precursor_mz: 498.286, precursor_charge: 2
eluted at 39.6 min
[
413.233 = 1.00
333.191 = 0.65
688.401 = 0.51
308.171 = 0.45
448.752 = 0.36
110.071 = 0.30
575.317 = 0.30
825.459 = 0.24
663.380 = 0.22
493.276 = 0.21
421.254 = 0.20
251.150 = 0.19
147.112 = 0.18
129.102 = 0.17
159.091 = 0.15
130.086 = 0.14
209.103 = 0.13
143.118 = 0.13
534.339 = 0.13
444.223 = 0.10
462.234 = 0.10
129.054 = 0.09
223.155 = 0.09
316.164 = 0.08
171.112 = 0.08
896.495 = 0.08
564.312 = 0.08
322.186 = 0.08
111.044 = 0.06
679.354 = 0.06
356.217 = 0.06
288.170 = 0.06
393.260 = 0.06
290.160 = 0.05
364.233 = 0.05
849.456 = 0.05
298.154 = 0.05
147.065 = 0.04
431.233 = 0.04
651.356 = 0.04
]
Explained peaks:
147.112 y1
333.191 y2
462.234 y3
575.317 y4
688.401 y5
825.459 y6
413.233 y6²⁺
896.495 y7
448.752 y7²⁺
171.112 b2
308.171 b3
421.254 b4
534.339 b5
663.380 b6
849.456 b7
129.102 y1-H2O
130.086 y1-NH3
316.164 y2-NH3
444.223 y3-H2O
290.160 b3-H2O
143.118 a2
393.260 a4
209.103 int. AH
223.155 int. HL-CO
251.150 int. HL
322.186 int. AHL
356.217 int. LIE
364.233 int. HLI
493.276 int. HLIE
110.071 immonium H
159.091 immonium W
Possible identities:
1. VAHLIEWK 99%
Chemical formula: C48H74N12O11
Intensity explained: 93%
Residues the ladder does not order: none

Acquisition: Biological source: Homo sapiens. Cleaved with trypsin. Fragmentation = HCD.